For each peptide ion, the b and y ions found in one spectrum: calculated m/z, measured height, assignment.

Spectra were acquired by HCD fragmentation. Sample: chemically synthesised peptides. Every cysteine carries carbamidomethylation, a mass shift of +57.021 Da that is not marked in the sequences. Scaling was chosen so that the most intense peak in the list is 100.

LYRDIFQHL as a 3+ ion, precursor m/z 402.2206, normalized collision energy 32
(132.1019, 9%) (y_1)
(269.1608, 100%) (y_2)
(274.6450, 18%) (b_4^2)
(397.2194, 6%) (y_3)
(433.2558, 6%) (b_3)
(464.7536, 11%) (y_7^2)
(544.2878, 15%) (y_4)
(546.2853, 45%) (y_8^2)
(548.2827, 79%) (b_4)
(661.3668, 18%) (b_5)
(772.3988, 2%) (y_6)
(808.4352, 6%) (b_6)
(936.4938, 3%) (b_7)

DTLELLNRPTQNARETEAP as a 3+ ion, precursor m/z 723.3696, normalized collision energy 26
(116.0706, 98%) (y_1)
(187.1077, 21%) (y_2)
(217.0819, 19%) (b_2)
(459.2086, 22%) (b_4)
(685.3445, 21%) (y_12^2)
(742.3660, 54%) (y_13^2)
(798.9081, 80%) (y_14^2)
(799.4196, 60%) (b_7)
(855.4501, 72%) (y_15^2)
(919.9714, 78%) (y_16^2)
(976.5134, 20%) (y_17^2)
(991.5005, 37%) (b_17^2)
(1027.0190, 100%) (b_18^2)

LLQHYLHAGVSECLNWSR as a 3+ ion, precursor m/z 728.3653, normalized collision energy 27
(175.1190, 10%) (y_1)
(227.1754, 23%) (b_2)
(262.1510, 15%) (y_2)
(355.2340, 11%) (b_3)
(418.1976, 5%) (y_6^2)
(448.2303, 15%) (y_3)
(453.2532, 50%) (b_7^2)
(482.7189, 2%) (y_7^2)
(488.7718, 24%) (b_8^2)
(492.2929, 9%) (b_4)
(517.2825, 74%) (b_9^2)
(526.2349, 6%) (y_8^2)
(562.2732, 39%) (y_4)
(566.8167, 43%) (b_10^2)
(610.3328, 16%) (b_11^2)
(639.7984, 6%) (y_11^2)
(655.3562, 12%) (b_5)
(674.8541, 17%) (b_12^2)
(675.3573, 41%) (y_5)
(708.3279, 22%) (y_12^2)
(754.8694, 14%) (b_13^2)
(764.8699, 10%) (y_13^2)
(768.4403, 19%) (b_6)
(811.4114, 6%) (b_14^2)
(835.3879, 51%) (y_6)
(846.4016, 25%) (y_14^2)
(868.4329, 7%) (b_15^2)
(905.4992, 14%) (b_7)
(914.9310, 63%) (y_15^2)
(964.4305, 34%) (y_7)
(976.5363, 5%) (b_8)
(978.9603, 32%) (y_16^2)
(1004.9885, 2%) (b_17^2)
(1035.5023, 7%) (y_17^2)
(1051.4625, 100%) (y_8)
(1132.6262, 8%) (b_10)
(1150.5310, 13%) (y_9)
(1207.5525, 47%) (y_10)
(1278.5896, 30%) (y_11)
(1348.7008, 2%) (b_12)
(1415.6484, 7%) (y_12)
(1528.7325, 4%) (y_13)

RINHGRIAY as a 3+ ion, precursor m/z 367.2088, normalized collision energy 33
(182.0812, 49%) (y_1)
(261.1508, 13%) (b_4^2)
(270.1924, 16%) (b_2)
(358.6956, 12%) (y_6^2)
(367.7121, 63%) (b_6^2)
(384.2354, 62%) (b_3)
(459.7727, 10%) (b_8^2)
(578.3157, 10%) (b_5)
(579.3250, 100%) (y_5)
(716.3839, 8%) (y_6)